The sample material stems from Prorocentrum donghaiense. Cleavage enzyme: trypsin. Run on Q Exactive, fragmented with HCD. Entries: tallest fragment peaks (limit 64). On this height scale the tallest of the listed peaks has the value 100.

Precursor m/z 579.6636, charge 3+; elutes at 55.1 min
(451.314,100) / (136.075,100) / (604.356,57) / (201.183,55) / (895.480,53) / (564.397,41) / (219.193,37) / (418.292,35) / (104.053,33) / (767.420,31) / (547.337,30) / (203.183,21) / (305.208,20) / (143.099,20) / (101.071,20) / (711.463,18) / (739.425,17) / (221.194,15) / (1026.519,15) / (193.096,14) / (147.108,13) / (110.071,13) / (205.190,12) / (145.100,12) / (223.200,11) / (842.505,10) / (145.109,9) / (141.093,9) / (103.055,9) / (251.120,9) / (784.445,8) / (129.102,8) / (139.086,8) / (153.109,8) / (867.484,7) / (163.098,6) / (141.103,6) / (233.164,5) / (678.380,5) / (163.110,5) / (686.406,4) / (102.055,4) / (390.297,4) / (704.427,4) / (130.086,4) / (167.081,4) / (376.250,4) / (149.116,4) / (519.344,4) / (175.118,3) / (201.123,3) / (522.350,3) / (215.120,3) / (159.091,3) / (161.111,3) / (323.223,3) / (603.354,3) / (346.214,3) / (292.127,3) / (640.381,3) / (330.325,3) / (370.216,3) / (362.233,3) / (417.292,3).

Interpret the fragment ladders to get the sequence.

For precursor m/z 579.6636 and charge 3+: neutral mass 1735.969 Da.

y-ion ladder, read starting at the C-terminus, from H2O plus a proton (19.018):
y1 451.314: +432.296 = K(+304.21)
y2 564.397: +113.083 = L/I
y3 711.463: +147.066 = F
y4 842.505: +131.042 = M
Spacing between the final y ion and MH+: 894.47 = a stretch that the mass alone does not identify

b series read N-terminus first; origin at a proton (1.007):
b1 418.292: +417.285 = L/I with the terminal +304.21
b2 547.337: +129.045 = E
b3 604.356: +57.019 = G
b4 767.420: +163.064 = Y
b5 895.480: +128.060 = Q
b6 1026.519: +131.039 = M
From the final b ion to the full peptide (MH+, water subtracted): 692.45 = a stretch that the mass alone does not identify

[iTRAQ8plex]-LEGYQMFLK[iTRAQ8plex], calculated mass 1735.979 Da, is the peptide that was matched. Caveat: nothing in these steps tells L from I.

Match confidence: 99%
What each peak is:
451.314,y1
564.397,y2
711.463,y3
842.505,y4
418.292,b1
547.337,b2
604.356,b3
767.420,b4
895.480,b5
1026.519,b6
390.297,a1
519.344,a2
739.425,a4
867.484,a5
292.127,int(YQ)
101.071,immonium Q
102.055,immonium E
104.053,immonium M
136.075,immonium Y
305.208,tag ion